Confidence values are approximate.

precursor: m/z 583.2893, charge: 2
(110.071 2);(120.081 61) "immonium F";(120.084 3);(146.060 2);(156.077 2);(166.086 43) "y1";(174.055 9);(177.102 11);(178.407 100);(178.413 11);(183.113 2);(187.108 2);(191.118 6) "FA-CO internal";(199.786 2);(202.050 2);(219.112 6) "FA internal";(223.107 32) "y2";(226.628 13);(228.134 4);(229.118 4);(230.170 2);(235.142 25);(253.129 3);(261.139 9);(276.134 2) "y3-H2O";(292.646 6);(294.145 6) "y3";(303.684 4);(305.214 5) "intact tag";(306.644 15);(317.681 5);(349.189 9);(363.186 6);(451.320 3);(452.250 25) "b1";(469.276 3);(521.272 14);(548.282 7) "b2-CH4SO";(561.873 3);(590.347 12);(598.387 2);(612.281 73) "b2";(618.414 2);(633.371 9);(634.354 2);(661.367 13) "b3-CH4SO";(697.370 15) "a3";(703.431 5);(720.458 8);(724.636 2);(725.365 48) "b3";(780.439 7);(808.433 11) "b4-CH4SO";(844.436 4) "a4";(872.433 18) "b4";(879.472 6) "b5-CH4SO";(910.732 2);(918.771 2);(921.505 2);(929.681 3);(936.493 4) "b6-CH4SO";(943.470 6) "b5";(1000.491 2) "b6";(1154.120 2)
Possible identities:
1. [TMTpro]-M[Oxidation]C[Carbamidomethyl]LFAGF 0.99
Chemical formula: C47[13C]7H81N9[15N]2O13S2 | Calculated mass: 1164.5632 Da | Precursor mass error: +0.7 ppm | Backbone bonds with an ion: 6 of 6 | From protein: Heterogeneous nuclear ribonucleoprotein U (HNRNPU, Q00839) | Organism: Homo sapiens | Neutral mass: 1164.564 Da | Cleavage: one end was not made by the enzyme

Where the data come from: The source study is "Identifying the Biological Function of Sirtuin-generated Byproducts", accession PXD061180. The analysed material came from Homo sapiens. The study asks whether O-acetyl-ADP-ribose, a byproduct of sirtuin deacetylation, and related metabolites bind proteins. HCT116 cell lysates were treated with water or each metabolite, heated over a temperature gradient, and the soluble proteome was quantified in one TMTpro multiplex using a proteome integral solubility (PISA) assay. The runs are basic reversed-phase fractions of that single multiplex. Recorded for this sample: strain: HCT116; material: cell lysate; extract: soluble fraction after 48-58 °C heat gradient; multiplexed treatments: water control, O-acetyl-ADP-ribose, ADP-ribose, nicotinamide, NAD, AMP (1 mM each). Peptides were generated by digestion with trypsin. MS2 spectra: HCD, acquired on Orbitrap Fusion Lumos.